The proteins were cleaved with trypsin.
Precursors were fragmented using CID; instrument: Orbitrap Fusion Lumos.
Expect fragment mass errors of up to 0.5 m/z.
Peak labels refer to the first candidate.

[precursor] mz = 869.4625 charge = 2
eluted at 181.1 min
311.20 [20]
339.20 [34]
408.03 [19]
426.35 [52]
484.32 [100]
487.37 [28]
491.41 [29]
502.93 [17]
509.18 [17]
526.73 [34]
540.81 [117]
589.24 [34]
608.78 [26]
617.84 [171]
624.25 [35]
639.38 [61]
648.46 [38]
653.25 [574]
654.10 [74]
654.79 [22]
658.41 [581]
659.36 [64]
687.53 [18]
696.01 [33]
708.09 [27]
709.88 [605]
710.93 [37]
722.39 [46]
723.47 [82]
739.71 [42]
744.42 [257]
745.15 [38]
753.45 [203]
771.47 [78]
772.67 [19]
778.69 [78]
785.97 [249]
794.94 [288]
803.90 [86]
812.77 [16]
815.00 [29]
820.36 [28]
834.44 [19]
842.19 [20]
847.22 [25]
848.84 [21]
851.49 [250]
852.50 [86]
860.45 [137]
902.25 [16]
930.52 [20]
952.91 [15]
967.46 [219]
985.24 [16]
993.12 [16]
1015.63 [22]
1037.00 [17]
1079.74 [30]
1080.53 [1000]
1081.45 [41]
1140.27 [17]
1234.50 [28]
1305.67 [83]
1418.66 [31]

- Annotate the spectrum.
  [(658.41, "y7+"), (771.47, "y8+"), (1015.63, "y10+"), (487.37, "b3+"), (624.25, "b4+"), (723.47, "b5+"), (852.50, "b6+"), (967.46, "b7+"), (484.32, "b7++"), (1080.53, "b8+"), (540.81, "b8++"), (1234.50, "b10+"), (1305.67, "b11+"), (653.25, "b11++"), (1418.66, "b12+"), (709.88, "b12++"), (803.90, "b14++"), (834.44, "b6-H2O+"), (744.42, "b13-H2O++"), (794.94, "b14-H2O++"), (753.45, "y8-H2O+ or b13++"), (860.45, "parent-H2O++"), (659.36, "y7+ isotope"), (772.67, "y8+ isotope"), (1081.45, "b8+ isotope")]

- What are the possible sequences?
  1. [TMT6plex]-AADHVEDLPGALSTL [almost certain, 99%]

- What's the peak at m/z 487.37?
  m/z 487.37 is assigned as b3+, that is, the first 3 residues (AAD), charge 1+.

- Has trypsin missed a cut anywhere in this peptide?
  No.

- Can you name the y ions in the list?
  y7, y8 and y10.

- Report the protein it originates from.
  Hemoglobin subunit alpha-1/2 (Hba1, P01946), residues 70 to 84; the same sequence is also encoded elsewhere (other genes: 4).